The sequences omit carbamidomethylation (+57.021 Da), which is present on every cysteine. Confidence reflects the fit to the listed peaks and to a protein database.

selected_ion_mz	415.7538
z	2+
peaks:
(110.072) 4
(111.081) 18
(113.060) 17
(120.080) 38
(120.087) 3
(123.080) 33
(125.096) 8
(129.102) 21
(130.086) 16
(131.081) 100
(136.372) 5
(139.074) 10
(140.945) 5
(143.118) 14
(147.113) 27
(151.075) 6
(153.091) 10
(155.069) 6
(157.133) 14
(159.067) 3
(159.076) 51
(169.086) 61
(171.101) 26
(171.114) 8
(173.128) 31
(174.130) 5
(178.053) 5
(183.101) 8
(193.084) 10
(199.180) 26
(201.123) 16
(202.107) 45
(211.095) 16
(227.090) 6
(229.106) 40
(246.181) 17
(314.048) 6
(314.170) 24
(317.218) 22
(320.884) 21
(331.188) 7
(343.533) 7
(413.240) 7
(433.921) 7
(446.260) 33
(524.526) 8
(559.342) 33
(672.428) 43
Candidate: SALIEAVK [secure]
Mods: none | Molecular formula: C37H67N9O12 | Precursor mass error: +2.6 ppm | Precursor neutral mass: 829.493 Da | Residues whose order the peaks leave open: S1-A2
Annotated peaks:
129.102: y1-H2O
130.086: y1-NH3
131.081: a2
147.113: y1
159.076: b2
246.181: y2
314.170: IEA internal
317.218: y3
413.240: IEAV internal
446.260: y4
559.342: y5
672.428: y6

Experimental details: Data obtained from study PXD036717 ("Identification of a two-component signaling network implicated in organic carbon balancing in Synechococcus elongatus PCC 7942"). The material is from Synechococcus elongatus PCC 7942 = FACHB-805. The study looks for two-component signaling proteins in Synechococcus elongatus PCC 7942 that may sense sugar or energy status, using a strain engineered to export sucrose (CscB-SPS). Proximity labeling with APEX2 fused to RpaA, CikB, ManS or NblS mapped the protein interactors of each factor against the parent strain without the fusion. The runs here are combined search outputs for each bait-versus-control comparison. Proteolysis was carried out with trypsin. Measured on Q Exactive. Peaks come from MaxQuant's processed lists, in which most multiply charged fragments are given as 1+.